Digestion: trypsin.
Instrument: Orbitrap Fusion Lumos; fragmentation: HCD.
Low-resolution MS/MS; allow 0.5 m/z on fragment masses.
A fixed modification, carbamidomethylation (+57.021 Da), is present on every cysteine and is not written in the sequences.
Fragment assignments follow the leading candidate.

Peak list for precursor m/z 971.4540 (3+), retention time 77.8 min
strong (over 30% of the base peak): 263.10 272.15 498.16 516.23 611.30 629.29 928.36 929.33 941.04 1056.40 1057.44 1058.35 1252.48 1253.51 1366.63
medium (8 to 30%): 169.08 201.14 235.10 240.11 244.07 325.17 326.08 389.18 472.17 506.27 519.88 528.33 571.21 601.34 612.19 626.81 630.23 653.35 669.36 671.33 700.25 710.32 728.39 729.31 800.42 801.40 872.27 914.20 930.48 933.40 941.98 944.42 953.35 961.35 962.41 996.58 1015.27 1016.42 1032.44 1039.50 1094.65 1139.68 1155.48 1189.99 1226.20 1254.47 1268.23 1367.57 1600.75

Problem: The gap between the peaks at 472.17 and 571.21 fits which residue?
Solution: Observed difference: 99.04. Matching residue: valine (V). Residue mass: 99.07.

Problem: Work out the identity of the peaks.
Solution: y2 +PR at 272.15, y4 +SF at 506.27, y5 +Y at 669.36, y6 +M at 800.42, y8 +GA at 928.36, y9 +Q at 1056.40, y10 +V at 1155.48, y11 +P at 1252.48, y11 2+ at 626.81, y12 +N at 1366.63, y17 2+ at 941.04, b4 at 472.17, b5 +V at 571.21, b8 +FNE at 961.35, b9 +A at 1032.44, y9-NH3 at 1039.50, b6-H2O at 700.25, b8-NH3 at 944.42, a8 at 933.40, y8 M+1 at 929.33, y9 M+1 at 1057.44, y11 M+1 at 1253.51, y12 M+1 at 1367.57

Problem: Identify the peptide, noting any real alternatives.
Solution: LTEQVFNEAPGISCNPVQGAMYSFPR
Estimated confidence: fairly high

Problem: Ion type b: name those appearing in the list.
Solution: b4, b5, b8 and b9.

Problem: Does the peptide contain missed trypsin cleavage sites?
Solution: Missed cleavages: none.

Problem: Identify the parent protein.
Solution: Alanine aminotransferase 1 (GPT, P24298), residues 392 to 417.

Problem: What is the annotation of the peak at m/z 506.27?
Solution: The peak at m/z 506.27 is assigned to y4, which represents the last 4 residues (SFPR), charge 1+.